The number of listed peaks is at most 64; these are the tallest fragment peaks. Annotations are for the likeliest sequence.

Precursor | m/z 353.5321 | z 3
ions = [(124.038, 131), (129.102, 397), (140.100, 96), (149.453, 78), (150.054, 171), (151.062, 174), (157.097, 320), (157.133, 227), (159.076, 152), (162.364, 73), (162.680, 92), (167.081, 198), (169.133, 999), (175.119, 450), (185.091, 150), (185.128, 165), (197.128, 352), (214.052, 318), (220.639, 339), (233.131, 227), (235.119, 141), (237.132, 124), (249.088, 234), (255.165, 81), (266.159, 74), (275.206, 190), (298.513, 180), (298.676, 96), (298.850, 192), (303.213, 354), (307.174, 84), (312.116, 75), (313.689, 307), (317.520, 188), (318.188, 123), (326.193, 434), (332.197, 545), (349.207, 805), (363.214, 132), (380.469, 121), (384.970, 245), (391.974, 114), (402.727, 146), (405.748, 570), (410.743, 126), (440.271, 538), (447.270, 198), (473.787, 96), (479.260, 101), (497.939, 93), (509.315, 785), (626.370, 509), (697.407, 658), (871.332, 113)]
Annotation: 175.119 = y1; 303.213 = y2; 440.271 = y3; 220.639 = y3^2; 626.370 = y5; 313.689 = y5^2; 697.407 = y6; 349.207 = y6^2; 405.748 = y7^2; 249.088 = b2; 185.091 = b2-CH4SO; 332.197 = precursor-CH4SO^3
Hits:
1. TM[+15.9949]IASVHKR (0.99)
Mods: oxidation on M2; Elemental formula: C44H79N15O13S; Theoretical neutral mass: 1057.5702 Da; Mass error: +4.0 ppm; Explained intensity: 39%; Cleavages seen: 6 of 8; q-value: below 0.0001; Protein match: Asparagine synthetase [glutamine-hydrolyzing] (asns-2, Q21463); Location: 217-225; Taxon: Caenorhabditis elegans

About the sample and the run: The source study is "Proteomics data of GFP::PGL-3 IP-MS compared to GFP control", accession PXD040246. The analysed material came from Caenorhabditis elegans. Peptides were generated by digestion with trypsin. MS instrument: Orbitrap Exploris 480 | fragmentation: HCD.